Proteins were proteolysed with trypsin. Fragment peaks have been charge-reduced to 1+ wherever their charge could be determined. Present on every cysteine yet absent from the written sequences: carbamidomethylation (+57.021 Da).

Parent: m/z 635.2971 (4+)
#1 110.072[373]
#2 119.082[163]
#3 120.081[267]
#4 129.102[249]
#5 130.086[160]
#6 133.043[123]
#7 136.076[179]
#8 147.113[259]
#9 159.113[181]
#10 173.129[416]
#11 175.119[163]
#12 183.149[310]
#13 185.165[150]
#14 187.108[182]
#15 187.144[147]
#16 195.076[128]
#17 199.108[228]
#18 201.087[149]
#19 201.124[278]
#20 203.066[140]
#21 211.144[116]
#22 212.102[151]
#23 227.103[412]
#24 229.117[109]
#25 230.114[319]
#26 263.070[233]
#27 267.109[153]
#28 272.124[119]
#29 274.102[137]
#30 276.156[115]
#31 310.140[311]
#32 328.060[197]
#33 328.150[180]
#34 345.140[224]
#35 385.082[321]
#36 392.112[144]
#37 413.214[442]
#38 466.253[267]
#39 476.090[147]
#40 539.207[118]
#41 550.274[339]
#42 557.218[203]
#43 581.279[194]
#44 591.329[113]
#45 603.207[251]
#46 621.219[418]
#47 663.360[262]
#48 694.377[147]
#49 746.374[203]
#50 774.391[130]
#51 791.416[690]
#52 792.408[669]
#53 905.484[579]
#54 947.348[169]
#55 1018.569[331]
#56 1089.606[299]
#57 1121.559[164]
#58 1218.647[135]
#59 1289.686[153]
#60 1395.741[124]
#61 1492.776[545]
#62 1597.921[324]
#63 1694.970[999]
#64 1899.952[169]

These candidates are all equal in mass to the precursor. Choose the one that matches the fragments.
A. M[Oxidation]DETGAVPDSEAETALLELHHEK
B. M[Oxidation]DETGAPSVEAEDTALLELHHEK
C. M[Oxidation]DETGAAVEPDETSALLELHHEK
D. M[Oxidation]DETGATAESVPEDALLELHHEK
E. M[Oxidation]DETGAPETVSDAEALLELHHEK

E, which is M[Oxidation]DETGAPETVSDAEALLELHHEK. For the b and y ions, the match counts are 12 for A, 12 for B, 12 for C, 12 for D and 15 for E.

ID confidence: very high, 99%
Labelled peaks:
imm H: 110.072
y1-H2O: 129.102
y1-NH3: 130.086
y1: 147.113
internal TGA-H2O: 212.102
internal TGA: 230.114
b2: 263.070
internal AEA: 272.124
internal SDA: 274.102
y2: 276.156
internal PET-H2O: 310.140
internal PET: 328.150
b3: 392.112
y3: 413.214
y4: 550.274
b6-CH4SO: 557.218
b6-H2O: 603.207
b6: 621.219
y5: 663.360
y13++: 746.374
y6-H2O: 774.391
y6: 792.408
y7: 905.484
y8: 1018.569
y9: 1089.606
y10: 1218.647
y11: 1289.686
y17-H2O: 1899.952